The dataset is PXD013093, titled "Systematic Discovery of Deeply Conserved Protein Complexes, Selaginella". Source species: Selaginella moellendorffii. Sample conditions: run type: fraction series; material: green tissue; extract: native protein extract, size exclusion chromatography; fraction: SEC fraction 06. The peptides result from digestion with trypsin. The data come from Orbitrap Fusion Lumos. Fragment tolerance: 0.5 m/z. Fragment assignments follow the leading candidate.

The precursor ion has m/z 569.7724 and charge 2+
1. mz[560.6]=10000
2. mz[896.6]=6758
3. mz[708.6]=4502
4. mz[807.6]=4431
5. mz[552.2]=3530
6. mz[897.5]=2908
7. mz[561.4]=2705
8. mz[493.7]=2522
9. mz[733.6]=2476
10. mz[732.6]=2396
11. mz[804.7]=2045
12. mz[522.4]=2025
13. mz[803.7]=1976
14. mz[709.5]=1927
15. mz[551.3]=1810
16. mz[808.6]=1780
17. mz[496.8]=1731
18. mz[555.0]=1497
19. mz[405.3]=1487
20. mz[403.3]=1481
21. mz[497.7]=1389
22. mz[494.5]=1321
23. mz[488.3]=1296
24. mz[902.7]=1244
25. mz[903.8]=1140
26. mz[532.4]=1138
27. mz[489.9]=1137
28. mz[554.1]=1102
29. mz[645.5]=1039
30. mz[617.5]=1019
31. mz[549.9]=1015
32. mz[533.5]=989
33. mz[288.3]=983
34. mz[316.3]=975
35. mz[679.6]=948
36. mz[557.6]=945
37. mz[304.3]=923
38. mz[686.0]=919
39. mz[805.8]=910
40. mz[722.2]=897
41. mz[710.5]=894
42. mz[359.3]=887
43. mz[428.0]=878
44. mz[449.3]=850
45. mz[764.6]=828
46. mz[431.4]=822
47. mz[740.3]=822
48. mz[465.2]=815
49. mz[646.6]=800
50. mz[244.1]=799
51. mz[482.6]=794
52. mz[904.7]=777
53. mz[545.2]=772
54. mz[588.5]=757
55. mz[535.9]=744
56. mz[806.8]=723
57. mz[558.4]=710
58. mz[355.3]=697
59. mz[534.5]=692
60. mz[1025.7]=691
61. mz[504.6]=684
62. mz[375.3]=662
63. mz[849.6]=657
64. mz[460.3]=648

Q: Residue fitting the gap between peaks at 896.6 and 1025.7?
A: A residue mass of 129.0, that of glutamate (E), matches the observed gap of 129.1.

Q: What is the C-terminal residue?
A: Arginine, symbol R.

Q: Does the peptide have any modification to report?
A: No reportable modification.

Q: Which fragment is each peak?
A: y3 at 375.3; b4 at 431.4; y4 at 522.4; prec-H2O^2+ at 560.6; b5 at 617.5; y5 at 708.6; y5 13C at 709.5; b6 at 764.6; y7 at 896.6; y7 13C at 897.5; y8 at 1025.7

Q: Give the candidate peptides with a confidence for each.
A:
1) LEGMWFEAR	0.95

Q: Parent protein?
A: ER membrane protein complex subunit 2 (SELMODRAFT_167610, D8R3A5), residues 101 to 109; number of other genes with the same peptide: 1.

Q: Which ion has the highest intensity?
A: The ion prec-H2O^2+ accounts for m/z 560.6: the whole peptide after loss of water.

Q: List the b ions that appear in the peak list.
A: b4, b5 and b6.